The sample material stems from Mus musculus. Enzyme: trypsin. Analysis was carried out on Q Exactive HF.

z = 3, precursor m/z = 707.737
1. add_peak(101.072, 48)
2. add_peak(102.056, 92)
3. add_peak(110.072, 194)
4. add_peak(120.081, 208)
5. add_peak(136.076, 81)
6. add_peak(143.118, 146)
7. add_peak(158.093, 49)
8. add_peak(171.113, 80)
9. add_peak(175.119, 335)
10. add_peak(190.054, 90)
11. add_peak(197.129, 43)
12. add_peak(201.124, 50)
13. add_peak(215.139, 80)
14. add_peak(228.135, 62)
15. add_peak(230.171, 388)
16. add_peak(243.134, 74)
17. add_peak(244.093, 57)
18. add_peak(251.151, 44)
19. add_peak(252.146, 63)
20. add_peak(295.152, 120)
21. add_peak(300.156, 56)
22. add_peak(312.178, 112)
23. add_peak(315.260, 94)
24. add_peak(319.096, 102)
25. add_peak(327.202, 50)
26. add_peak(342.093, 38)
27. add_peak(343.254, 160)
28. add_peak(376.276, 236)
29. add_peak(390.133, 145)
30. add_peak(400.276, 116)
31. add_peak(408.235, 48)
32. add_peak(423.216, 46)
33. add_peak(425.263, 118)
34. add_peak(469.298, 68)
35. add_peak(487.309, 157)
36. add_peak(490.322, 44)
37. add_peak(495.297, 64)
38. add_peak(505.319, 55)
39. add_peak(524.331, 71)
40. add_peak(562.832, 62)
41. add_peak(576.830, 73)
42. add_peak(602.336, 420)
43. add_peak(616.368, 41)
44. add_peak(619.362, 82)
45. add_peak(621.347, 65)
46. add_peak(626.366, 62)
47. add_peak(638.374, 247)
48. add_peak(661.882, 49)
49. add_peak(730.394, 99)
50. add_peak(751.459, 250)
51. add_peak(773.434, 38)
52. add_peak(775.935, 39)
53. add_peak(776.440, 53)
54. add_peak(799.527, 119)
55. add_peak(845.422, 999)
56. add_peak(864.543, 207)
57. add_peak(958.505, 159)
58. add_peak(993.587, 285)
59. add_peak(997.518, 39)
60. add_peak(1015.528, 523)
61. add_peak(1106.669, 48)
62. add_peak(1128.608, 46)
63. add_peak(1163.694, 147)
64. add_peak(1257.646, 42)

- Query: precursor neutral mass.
  By the relation M = (m/z − 1.00728) × 3, M is 2120.189 Da.

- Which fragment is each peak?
  175.119 -> y1 +R | 312.178 -> y2 +H | 425.263 -> y3 +L | 524.331 -> y4 +V | 638.374 -> y5 +N | 751.459 -> y6 +L | 864.543 -> y7 +L | 993.587 -> y8 +E | 1106.669 -> y9 +I | 1163.694 -> y10 +G | 343.254 -> b1 +[+229.1629]-I | 400.276 -> b2 +G | 487.309 -> b3 +S | 602.336 -> b4 +D | 730.394 -> b5 +Q | 845.422 -> b6 +D | 958.505 -> b7 +L | 1015.528 -> b8 +G | 1128.608 -> b9 +I | 1257.646 -> b10 +E | 158.093 -> y1-NH3 | 295.152 -> y2-NH3 | 408.235 -> y3-NH3 | 621.347 -> y5-NH3 | 469.298 -> b3-H2O | 997.518 -> b8-H2O | 315.260 -> a1 | 143.118 -> internal LG-CO | 171.113 -> internal LG | 215.139 -> internal IE-CO | 228.135 -> internal LN | 243.134 -> internal IE | 244.093 -> internal DQ | 251.151 -> internal LH | 300.156 -> internal GIE | 327.202 -> internal LNV | 101.072 -> imm(Q) | 102.056 -> imm(E) | 110.072 -> imm(H) | 230.171 -> whole tag

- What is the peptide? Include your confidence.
  [+229.1629]-IGSDQDLGIELLNVLHR
Confidence: firm, 99%

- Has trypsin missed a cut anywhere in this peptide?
  None present.

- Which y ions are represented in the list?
  y1, y2, y3, y4, y5, y6, y7, y8, y9 and y10.

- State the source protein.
  HEAT repeat-containing protein 5A (Heatr5a, Q5PRF0), residues 1596 to 1612.

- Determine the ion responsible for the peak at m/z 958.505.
  m/z 958.505 is due to b7, that is, the first 7 residues (IGSDQDL), charge 1+.